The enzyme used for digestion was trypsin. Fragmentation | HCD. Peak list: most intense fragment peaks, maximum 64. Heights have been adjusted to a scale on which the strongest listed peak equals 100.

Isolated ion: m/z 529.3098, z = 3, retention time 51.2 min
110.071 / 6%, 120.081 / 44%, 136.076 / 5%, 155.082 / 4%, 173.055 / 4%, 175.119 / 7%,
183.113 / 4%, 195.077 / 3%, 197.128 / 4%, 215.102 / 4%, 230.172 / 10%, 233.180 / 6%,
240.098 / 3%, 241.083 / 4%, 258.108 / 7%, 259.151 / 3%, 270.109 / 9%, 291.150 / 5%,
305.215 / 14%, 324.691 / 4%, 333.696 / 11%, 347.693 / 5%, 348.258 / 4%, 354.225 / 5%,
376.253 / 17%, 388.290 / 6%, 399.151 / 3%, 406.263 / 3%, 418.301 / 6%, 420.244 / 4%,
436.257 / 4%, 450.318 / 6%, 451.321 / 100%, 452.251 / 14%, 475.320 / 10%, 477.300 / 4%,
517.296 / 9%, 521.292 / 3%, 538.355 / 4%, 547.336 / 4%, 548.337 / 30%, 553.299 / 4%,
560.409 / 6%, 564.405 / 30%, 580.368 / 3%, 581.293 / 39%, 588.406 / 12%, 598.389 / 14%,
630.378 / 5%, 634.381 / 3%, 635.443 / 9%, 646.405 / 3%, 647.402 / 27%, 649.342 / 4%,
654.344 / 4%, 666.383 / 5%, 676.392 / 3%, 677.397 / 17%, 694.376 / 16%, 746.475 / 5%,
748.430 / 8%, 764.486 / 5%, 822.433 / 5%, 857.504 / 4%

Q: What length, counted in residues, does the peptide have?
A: 8 residues long.

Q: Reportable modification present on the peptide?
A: Yes, it bears a TMTpro tag on the N-terminus, oxidation on M1 and a TMTpro tag on K8.

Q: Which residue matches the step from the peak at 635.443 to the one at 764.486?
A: The two peaks differ by 129.043; this matches glutamate (E), residue mass 129.043.

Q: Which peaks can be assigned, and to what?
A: y1 = 451.321, y2 = 564.405, y3 = 635.443, y4 = 764.486, b1 = 452.251, b2 = 581.293, b3 = 694.376, b4 = 822.433, y4-H2O = 746.475, b2-CH4SO = 517.296, b3-CH4SO = 630.378, a2 = 553.299, a3 = 666.383, whole tag = 305.215

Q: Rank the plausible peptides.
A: [+304.2071]-M[+15.9949]EIQEAIK[+304.2071] (confidence 99%)

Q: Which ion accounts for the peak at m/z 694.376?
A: For m/z 694.376, the assignment is b3: the first 3 residues (MEI), charge 1+.